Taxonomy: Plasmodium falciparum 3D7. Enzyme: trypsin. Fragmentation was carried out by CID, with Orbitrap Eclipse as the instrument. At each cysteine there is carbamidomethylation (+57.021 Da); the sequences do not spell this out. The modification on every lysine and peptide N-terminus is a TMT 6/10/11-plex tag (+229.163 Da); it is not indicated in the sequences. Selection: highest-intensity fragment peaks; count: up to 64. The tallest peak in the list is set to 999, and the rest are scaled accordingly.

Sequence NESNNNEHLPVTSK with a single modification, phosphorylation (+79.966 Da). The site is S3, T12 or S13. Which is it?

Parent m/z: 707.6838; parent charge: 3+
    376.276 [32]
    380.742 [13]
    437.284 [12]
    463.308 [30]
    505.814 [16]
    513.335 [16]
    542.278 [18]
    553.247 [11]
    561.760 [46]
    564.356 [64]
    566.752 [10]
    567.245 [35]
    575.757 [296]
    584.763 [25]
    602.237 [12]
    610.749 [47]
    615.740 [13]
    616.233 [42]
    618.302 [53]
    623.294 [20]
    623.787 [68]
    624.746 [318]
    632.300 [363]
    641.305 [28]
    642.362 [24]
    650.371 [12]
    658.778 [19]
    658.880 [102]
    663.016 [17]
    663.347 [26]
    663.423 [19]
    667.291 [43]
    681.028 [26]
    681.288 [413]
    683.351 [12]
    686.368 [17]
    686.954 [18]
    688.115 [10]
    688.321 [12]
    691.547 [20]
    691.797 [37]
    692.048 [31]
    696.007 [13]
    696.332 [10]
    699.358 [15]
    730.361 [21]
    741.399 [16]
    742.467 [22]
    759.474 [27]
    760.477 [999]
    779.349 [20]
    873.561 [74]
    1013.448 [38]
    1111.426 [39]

The modified site is S3, giving NES(ph)NNNEHLPVTSK. The signal assigned to b8 2+ at 624.746, b9 2+ at 681.288 and y5 at 760.477 is compatible with S3 and not with T12. When tested against b8 2+ at 624.746, b9 2+ at 681.288 and y5 at 760.477, the placement at S3 holds and the placement at S13 does not.

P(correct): 99%
Fragment annotation:
376.276,y1
380.742,y5 2+
437.284,y6 2+
463.308,y2
505.814,y7 2+
542.278,b3-H3PO4
564.356,y3
575.757,b8-H3PO4 2+
615.740,b8-H2O 2+
616.233,b8-NH3 2+
624.746,b8 2+
632.300,b9-H3PO4 2+
663.423,y4
681.288,b9 2+
730.361,b11-H3PO4 2+
741.399,y11 2+
742.467,y5-H2O
760.477,y5
779.349,b11 2+
873.561,y6
1013.448,b7-H3PO4
1111.426,b7